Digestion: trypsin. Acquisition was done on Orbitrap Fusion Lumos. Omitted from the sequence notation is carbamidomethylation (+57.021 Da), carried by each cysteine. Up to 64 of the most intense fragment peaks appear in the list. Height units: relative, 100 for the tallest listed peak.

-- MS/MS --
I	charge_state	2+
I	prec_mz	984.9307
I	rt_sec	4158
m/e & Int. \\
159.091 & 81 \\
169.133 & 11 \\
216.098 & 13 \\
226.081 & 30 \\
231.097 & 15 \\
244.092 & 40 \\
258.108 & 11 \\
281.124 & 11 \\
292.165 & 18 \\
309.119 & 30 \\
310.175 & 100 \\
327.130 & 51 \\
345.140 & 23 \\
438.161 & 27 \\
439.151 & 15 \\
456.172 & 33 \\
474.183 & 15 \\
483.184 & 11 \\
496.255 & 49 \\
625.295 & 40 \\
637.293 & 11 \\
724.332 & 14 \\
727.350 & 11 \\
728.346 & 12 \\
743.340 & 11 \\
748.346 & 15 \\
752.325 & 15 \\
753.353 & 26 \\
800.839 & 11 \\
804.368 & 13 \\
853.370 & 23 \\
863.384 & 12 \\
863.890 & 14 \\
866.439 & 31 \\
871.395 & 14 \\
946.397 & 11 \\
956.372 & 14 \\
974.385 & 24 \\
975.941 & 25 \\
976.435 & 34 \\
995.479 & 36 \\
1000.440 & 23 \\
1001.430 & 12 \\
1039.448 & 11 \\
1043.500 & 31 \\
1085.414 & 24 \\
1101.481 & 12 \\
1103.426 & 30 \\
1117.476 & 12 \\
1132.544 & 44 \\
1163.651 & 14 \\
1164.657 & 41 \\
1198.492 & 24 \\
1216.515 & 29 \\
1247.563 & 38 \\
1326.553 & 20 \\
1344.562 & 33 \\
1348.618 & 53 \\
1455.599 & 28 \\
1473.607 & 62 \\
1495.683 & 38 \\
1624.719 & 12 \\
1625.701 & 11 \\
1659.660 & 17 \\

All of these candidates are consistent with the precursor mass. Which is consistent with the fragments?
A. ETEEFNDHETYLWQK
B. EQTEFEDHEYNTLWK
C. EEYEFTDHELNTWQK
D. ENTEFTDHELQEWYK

D; ENTEFTDHELQEWYK.

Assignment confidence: 99%
Peak annotations: 159.091 is imm. W; 216.098 is a2; 226.081 is b2-H2O; 231.097 is TE internal; 244.092 is b2; 258.108 is QE internal; 292.165 is y2-H2O; 310.175 is y2; 327.130 is b3-H2O; 345.140 is b3; 456.172 is b4-H2O; 474.183 is b4; 483.184 is TDHE internal; 496.255 is y3; 625.295 is y4; 748.346 is y11++; 753.353 is y5; 863.384 is y13++; 863.890 is y13++ isotope; 866.439 is y6; 956.372 is b8-H2O; 974.385 is b8; 995.479 is y7; 1085.414 is b9-H2O; 1103.426 is b9; 1132.544 is y8; 1198.492 is b10-H2O; 1216.515 is b10; 1247.563 is y9; 1326.553 is b11-H2O; 1344.562 is b11; 1348.618 is y10; 1455.599 is b12-H2O; 1473.607 is b12; 1495.683 is y11; 1624.719 is y12